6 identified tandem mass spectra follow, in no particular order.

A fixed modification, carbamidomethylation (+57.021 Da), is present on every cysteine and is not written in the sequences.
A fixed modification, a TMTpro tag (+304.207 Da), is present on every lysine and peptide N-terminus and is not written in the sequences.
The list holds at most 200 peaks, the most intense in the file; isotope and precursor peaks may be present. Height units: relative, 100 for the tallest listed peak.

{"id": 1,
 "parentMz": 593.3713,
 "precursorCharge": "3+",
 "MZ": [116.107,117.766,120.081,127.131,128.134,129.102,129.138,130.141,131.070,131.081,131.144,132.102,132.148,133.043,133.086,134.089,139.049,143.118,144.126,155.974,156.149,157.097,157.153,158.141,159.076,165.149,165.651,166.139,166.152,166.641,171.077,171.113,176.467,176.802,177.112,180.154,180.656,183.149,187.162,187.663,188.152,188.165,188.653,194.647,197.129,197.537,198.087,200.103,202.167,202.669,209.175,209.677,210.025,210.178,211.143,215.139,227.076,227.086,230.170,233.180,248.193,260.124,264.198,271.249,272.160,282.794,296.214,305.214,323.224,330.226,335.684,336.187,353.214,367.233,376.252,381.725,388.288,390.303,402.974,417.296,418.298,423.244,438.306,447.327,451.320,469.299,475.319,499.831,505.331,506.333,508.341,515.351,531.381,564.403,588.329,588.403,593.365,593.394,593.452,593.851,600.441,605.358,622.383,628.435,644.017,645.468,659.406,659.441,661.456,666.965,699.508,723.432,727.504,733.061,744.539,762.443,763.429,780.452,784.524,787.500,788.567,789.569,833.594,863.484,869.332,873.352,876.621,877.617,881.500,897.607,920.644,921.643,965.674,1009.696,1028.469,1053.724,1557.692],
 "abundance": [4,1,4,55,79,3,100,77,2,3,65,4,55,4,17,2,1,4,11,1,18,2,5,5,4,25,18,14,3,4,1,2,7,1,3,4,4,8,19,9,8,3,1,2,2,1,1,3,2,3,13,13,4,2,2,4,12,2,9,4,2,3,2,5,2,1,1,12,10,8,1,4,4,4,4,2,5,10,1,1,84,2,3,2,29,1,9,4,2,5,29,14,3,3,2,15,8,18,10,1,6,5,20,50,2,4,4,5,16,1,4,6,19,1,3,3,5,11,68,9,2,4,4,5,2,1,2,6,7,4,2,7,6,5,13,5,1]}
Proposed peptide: IPIVGITGTNGK
Confidence in the match: near certain
Alternative assignments: -
Precursor error: -2.1 ppm
Peak annotations:
reporter ion: 127.13
reporter ion: 128.13
int. VG-CO: 129.10
reporter ion: 129.14
reporter ion: 130.14
int. TG-CO: 131.08
reporter ion: 131.14
reporter ion: 132.15
int. GI-CO: 143.12
int. VG: 157.10
int. TG: 159.08
int. GI: 171.11
int. PI-CO: 183.15
int. IT-H2O: 197.13
int. PI: 211.14
int. IT: 215.14
int. TGT: 260.12
int. GIT: 272.16
tag ion: 305.21
y4-H2O^2: 353.21
int. PIVG: 367.23
y5-H2O^2: 381.73
a1: 390.30
b1: 418.30
y1: 451.32
y2: 508.34
b2: 515.35
a3: 600.44
y3-NH3: 605.36
y3: 622.38
b3: 628.44
a4: 699.51
y4: 723.43
b4: 727.50
y5-H2O: 762.44
y5-NH3: 763.43
y5: 780.45
b5: 784.52
y6-H2O: 863.48
y6: 881.50
b6: 897.61

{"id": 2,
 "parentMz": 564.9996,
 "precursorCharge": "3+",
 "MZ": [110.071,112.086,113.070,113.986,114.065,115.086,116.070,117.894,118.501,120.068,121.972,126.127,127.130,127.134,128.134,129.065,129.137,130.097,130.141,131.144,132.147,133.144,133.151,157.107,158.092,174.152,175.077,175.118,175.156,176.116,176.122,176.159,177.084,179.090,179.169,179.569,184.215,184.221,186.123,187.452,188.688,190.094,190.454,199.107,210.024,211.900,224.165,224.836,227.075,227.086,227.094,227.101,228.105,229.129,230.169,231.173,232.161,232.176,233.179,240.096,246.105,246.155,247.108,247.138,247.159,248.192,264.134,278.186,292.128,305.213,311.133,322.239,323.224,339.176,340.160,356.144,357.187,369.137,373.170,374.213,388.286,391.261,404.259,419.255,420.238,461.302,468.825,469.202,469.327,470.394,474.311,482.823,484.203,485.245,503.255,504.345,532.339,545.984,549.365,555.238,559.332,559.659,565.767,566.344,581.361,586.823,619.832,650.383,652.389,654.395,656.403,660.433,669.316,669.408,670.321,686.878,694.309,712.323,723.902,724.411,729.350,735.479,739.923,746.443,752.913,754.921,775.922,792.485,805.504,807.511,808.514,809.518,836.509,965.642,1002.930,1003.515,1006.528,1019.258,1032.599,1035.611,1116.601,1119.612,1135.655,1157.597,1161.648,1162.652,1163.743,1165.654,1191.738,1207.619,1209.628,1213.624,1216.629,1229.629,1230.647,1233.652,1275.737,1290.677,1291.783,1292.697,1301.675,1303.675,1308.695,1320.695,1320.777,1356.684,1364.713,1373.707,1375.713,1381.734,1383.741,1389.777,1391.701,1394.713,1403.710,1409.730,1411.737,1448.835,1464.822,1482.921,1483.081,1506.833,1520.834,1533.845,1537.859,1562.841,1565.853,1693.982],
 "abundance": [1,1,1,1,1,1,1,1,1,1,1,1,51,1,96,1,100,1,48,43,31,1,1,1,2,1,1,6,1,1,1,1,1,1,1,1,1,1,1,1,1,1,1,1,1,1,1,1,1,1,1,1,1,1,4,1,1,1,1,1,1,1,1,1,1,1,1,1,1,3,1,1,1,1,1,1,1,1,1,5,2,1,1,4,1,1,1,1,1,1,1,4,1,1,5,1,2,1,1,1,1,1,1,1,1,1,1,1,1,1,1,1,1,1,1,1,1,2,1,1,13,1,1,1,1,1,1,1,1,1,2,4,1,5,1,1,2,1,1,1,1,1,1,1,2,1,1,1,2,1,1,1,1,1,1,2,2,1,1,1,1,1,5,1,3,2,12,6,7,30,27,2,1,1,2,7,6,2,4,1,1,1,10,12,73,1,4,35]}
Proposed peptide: NLKPEEQAR
Confidence in the match: very likely
Alternative assignments: -
Precursor error: -2.7 ppm
Peak annotations:
imm. R-NH3: 112.09
reporter ion: 126.13
reporter ion: 127.13
reporter ion: 127.13
reporter ion: 128.13
reporter ion: 129.14
reporter ion: 130.14
reporter ion: 131.14
reporter ion: 132.15
reporter ion: 133.14
reporter ion: 133.15
y1-H2O: 157.11
y1-NH3: 158.09
y1: 175.12
y1 isotope: 176.12
y2-NH3: 229.13
y2: 246.16
y2 isotope: 247.16
tag ion: 305.21
y3-NH3: 357.19
y3: 374.21
a1: 391.26
b1: 419.26
b3-NH3^2: 474.31
b3^2: 482.82
y4-H2O: 485.25
y4: 503.26
a2: 504.35
b2: 532.34
y6-NH3: 712.32
y6: 729.35
y7: 1161.65
y7 isotope: 1162.65

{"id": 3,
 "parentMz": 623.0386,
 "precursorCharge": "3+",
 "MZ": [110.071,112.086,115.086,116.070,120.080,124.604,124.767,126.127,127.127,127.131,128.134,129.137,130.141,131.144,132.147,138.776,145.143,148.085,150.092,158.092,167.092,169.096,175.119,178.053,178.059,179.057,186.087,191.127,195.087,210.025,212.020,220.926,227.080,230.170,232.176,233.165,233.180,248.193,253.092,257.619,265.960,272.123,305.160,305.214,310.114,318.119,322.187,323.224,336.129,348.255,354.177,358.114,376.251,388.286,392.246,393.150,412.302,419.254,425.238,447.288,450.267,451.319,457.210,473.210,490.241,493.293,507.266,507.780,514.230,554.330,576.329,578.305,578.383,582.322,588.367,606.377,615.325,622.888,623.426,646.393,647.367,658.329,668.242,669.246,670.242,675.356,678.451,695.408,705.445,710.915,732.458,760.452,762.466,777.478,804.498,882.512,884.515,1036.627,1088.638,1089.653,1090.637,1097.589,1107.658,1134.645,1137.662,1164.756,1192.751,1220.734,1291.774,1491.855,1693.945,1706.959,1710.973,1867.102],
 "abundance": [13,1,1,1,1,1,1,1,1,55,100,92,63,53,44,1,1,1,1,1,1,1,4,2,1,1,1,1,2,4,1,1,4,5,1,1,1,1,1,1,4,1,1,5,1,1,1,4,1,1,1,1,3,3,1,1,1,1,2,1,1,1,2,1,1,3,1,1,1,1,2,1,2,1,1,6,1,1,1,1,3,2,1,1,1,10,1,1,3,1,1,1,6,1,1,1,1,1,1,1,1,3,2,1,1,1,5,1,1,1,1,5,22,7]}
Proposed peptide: AAEALKPAGQFR
Confidence in the match: near certain
Alternative assignments: -
Precursor error: -1.8 ppm
Peak annotations:
imm. R-NH3: 112.09
imm. F: 120.08
reporter ion: 126.13
reporter ion: 127.13
reporter ion: 127.13
reporter ion: 128.13
reporter ion: 129.14
reporter ion: 130.14
reporter ion: 131.14
reporter ion: 132.15
y1-NH3: 158.09
y1: 175.12
int. AEA: 272.12
y2-NH3: 305.16
tag ion: 305.21
y2: 322.19
a1: 348.26
int. PAGQ: 354.18
b1: 376.25
b2: 447.29
y4-NH3: 490.24
y4: 507.27
y7^2: 554.33
b3: 576.33
y5: 578.31
b6-NH3^2: 588.37
y9^2: 646.39
b4: 647.37
y6-NH3: 658.33
y6: 675.36
y10^2: 710.92
a5: 732.46
b5: 760.45
y7-NH3: 1090.64
y7: 1107.66
a6: 1164.76
b6: 1192.75
y8: 1220.73
y9: 1291.77
y11: 1491.86
prec: 1867.10

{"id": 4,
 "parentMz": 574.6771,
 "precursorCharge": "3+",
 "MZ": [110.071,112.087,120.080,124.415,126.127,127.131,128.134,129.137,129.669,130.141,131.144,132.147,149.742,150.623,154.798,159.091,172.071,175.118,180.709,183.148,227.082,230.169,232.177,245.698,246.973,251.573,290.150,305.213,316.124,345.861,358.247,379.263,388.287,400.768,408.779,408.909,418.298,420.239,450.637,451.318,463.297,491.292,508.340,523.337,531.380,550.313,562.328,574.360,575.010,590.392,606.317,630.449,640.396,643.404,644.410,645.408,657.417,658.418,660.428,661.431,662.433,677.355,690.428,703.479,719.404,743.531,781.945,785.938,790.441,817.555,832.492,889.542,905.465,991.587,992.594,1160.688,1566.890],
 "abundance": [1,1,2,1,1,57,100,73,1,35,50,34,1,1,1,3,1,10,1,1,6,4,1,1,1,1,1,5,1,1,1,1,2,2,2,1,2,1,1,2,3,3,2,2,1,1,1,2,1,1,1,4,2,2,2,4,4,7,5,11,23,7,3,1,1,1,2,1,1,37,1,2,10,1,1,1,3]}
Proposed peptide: WADLDPLKR
Confidence in the match: near certain
Alternative assignments: -
Precursor error: -1.5 ppm
Peak annotations:
imm. R-NH3: 112.09
reporter ion: 126.13
reporter ion: 127.13
reporter ion: 128.13
reporter ion: 129.14
reporter ion: 130.14
reporter ion: 131.14
reporter ion: 132.15
imm. W: 159.09
y1: 175.12
tag ion: 305.21
y4-NH3^2: 400.77
a1: 463.30
b1: 491.29
y6^2: 523.34
b2: 562.33
y2-NH3: 590.39
b3: 677.36
y3-NH3: 703.48
b4: 790.44
y4: 817.56
b5: 905.47
y7: 1160.69

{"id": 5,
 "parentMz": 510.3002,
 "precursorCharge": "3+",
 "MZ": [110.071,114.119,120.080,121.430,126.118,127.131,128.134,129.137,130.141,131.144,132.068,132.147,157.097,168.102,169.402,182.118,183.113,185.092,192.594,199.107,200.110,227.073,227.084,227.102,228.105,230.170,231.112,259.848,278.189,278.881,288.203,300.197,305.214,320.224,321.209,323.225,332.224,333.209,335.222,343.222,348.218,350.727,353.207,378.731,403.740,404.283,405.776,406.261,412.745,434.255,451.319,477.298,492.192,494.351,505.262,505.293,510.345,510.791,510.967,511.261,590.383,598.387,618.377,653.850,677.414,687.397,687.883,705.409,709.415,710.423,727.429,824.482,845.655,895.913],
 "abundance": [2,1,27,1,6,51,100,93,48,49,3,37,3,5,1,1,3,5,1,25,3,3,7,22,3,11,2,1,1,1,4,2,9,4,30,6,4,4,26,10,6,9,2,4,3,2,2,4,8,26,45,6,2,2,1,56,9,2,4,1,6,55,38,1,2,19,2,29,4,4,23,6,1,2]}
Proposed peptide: EALSPEFK
Confidence in the match: near certain
Alternative assignments: -
Precursor error: -0.4 ppm
Peak annotations:
imm. F: 120.08
reporter ion: 126.12
reporter ion: 127.13
reporter ion: 128.13
reporter ion: 129.14
reporter ion: 130.14
reporter ion: 131.14
reporter ion: 132.15
int. SP-CO: 157.10
int. SP: 185.09
int. PE-CO: 199.11
int. PE-CO isotope: 200.11
int. PE: 227.10
int. PE isotope: 228.11
tag ion: 305.21
y4-H2O^2: 403.74
a1: 406.26
y4^2: 412.75
b1: 434.26
y1: 451.32
a2: 477.30
b2: 505.29
a3: 590.38
y2: 598.39
b3: 618.38
a4: 677.41
b4-H2O: 687.40
b4: 705.41
y3-H2O: 709.42
y3: 727.43
y4: 824.48

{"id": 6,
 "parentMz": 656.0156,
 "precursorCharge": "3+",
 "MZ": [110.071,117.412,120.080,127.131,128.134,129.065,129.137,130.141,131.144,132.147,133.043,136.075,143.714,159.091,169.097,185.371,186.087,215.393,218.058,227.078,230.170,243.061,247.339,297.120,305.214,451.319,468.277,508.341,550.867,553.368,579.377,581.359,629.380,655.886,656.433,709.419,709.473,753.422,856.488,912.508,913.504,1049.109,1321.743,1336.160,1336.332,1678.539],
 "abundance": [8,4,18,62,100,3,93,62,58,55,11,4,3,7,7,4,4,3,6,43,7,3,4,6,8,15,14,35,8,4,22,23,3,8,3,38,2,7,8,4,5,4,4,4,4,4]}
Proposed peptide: YIQFGCEGQAGK
Confidence in the match: near certain
Alternative assignments: -
Precursor error: -1.3 ppm
Peak annotations:
imm. F: 120.08
reporter ion: 127.13
reporter ion: 128.13
int. AG: 129.07
reporter ion: 129.14
reporter ion: 130.14
reporter ion: 131.14
reporter ion: 132.15
imm. C(cam): 133.04
imm. Y: 136.08
int. GQ: 186.09
int. GC: 218.06
tag ion: 305.21
y1: 451.32
b1: 468.28
y2: 508.34
a2: 553.37
y3: 579.38
b2: 581.36
b3: 709.42
b4: 856.49
b5: 913.50

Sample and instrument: Digestion: trypsin. The peptides were measured on Orbitrap Exploris 480. Peaks come from MaxQuant's processed lists, in which most multiply charged fragments are given as 1+.